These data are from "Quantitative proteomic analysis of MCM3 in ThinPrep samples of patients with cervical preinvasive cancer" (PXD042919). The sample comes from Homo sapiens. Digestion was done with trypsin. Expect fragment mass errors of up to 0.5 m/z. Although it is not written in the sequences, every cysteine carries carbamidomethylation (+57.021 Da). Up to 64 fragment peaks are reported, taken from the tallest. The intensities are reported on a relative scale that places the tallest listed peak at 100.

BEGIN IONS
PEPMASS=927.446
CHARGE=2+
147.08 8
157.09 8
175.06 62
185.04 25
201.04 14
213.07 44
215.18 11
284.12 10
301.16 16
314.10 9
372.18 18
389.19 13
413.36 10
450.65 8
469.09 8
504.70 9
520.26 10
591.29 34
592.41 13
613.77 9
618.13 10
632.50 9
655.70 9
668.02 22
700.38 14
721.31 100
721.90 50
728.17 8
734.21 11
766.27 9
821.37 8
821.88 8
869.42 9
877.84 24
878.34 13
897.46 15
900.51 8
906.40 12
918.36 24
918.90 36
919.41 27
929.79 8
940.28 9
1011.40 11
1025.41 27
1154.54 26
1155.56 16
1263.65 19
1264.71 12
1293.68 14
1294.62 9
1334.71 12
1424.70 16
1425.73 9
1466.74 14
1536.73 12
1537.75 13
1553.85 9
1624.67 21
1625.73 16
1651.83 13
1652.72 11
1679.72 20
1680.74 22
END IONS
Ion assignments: 157.09 is y1-H2O+; 175.06 is y1+; 185.04 is a2+; 213.07 is b2+; 284.12 is b3+; 301.16 is y2-NH3+; 372.18 is y3-NH3+; 389.19 is y3+; 413.36 is b4+; 520.26 is y4+; 591.29 is y5+; 592.41 is y5+ iso1; 632.50 is b10++; 668.02 is b11++; 700.38 is b6+; 721.31 is y11++; 734.21 is y6+; 821.37 is y13++; 877.84 is y14++; 897.46 is y7+; 918.90 is precursor-H2O++; 1025.41 is y8+; 1154.54 is y9+; 1155.56 is y9+ iso1; 1263.65 is b10+; 1264.71 is b10+ iso1; 1334.71 is b11+; 1536.73 is b13+; 1537.75 is b13+ iso1; 1624.67 is y13-NH3+; 1625.73 is y13-NH3+ iso1; 1651.83 is a14+; 1679.72 is b14+; 1680.74 is b14+ iso1
Best match: VLAEMREQYE(+14.02)AMAE(+14.02)R - 90%
Chemical formula: C78H128N22O26S2 | Calculated monoisotopic mass: 1852.8812 Da | Bond coverage: 13 of 14 | Protein match: Keratin, type I cytoskeletal 13 (KRT13, P13646) | Location: 273-287 | Precursor neutral mass: 1852.877 Da